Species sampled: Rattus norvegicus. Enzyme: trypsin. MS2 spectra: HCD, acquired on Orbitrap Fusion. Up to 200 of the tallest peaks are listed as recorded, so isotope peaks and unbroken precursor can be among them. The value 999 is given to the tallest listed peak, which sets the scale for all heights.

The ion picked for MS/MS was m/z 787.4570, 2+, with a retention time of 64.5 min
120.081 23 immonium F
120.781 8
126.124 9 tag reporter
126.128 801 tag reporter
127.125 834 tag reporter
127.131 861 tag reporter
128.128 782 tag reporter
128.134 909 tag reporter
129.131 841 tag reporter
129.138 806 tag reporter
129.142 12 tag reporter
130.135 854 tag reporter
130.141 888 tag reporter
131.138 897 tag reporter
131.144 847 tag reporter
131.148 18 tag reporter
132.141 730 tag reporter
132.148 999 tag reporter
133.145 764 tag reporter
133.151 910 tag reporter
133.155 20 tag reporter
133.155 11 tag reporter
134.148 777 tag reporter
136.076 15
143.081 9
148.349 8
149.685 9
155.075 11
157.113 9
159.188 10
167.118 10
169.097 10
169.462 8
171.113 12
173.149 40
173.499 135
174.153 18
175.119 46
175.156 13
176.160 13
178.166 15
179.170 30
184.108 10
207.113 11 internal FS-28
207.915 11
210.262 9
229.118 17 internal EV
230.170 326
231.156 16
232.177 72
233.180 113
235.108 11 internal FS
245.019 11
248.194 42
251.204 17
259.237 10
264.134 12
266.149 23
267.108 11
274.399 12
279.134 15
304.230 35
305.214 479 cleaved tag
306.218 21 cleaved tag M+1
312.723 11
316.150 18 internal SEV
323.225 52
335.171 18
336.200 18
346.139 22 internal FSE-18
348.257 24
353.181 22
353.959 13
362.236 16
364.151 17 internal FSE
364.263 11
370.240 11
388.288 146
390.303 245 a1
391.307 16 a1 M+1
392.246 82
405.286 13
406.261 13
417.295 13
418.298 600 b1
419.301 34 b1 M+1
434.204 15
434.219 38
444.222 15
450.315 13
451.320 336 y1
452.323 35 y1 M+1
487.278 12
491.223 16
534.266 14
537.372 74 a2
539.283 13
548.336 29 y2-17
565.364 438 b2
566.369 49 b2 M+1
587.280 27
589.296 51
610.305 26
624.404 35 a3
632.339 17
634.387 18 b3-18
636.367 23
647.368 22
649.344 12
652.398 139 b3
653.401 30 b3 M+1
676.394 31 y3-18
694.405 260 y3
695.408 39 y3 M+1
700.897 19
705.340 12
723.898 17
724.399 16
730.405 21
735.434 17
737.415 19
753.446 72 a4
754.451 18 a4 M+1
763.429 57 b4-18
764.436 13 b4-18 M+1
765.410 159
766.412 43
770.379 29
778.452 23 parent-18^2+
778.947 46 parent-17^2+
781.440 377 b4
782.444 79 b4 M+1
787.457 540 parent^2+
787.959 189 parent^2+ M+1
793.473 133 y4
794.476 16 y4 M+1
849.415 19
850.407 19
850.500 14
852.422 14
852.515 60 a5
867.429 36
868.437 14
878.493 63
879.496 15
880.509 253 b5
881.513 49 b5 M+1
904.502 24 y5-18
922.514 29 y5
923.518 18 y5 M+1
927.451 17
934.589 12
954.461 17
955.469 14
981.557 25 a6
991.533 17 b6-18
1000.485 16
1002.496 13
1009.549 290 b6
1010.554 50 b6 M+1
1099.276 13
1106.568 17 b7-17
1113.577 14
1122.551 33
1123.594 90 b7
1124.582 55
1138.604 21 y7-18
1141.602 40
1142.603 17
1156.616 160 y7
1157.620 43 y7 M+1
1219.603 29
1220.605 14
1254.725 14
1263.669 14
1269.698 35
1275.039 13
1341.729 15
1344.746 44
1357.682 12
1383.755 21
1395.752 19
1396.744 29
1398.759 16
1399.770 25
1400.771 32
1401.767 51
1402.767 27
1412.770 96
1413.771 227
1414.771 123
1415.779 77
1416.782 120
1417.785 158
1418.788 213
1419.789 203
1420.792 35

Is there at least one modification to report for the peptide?
Yes. Modification(s): a TMTpro tag on the N-terminus and a TMTpro tag on K8.

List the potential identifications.
(tmtpro)-LFSEVENK(tmtpro) (confident, 99%)

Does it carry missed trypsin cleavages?
No, none.

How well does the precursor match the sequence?
m/z (calc) = 787.4577; error = -0.9 ppm.